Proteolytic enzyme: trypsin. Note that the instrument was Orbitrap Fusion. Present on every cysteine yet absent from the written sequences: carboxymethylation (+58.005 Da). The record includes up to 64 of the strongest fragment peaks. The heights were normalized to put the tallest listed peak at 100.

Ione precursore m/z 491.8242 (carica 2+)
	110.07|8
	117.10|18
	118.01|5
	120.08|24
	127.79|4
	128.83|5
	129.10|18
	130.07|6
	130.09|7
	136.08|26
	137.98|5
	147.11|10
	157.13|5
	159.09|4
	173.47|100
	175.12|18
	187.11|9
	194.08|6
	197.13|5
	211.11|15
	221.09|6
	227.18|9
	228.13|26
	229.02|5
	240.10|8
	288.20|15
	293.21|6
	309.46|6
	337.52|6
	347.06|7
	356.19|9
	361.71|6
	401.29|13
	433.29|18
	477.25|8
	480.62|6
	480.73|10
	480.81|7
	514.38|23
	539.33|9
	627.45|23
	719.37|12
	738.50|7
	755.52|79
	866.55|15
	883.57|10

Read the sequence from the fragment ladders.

Precursor m/z 491.8242 at 2+ works out to 981.634 Da neutral mass.

The y-ion series, read from the C-terminus, with a start of 19.018 (water plus a proton):
y1 175.12: +156.10 = R
y2 288.20: +113.08 = L/I
y3 401.29: +113.09 = L/I
y4 514.38: +113.09 = L/I
y5 627.45: +113.07 = L/I
y6 755.52: +128.07 = Q
y7 883.57: +128.05 = Q
Subtracting the last y ion from MH+: 99.07 = V

The b ladder begins at 1.007 (a proton) and is read from the N-terminus:
b2 228.13: +227.12 = a gap that fits A + R, or L/I + N, or Q + V (order open)
b3 356.19: +128.06 = Q

For the matched peptide, VQQILLLR, the calculated mass is 981.634 Da. The masses do not tell L from I, so that choice is not read from the ladders.

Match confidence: confident, 99%
Matched peaks: 175.12 (y1), 211.11 (b2-NH3), 228.13 (b2), 288.20 (y2), 356.19 (b3), 401.29 (y3), 514.38 (y4), 627.45 (y5), 738.50 (y6-NH3), 755.52 (y6), 866.55 (y7-NH3), 883.57 (y7)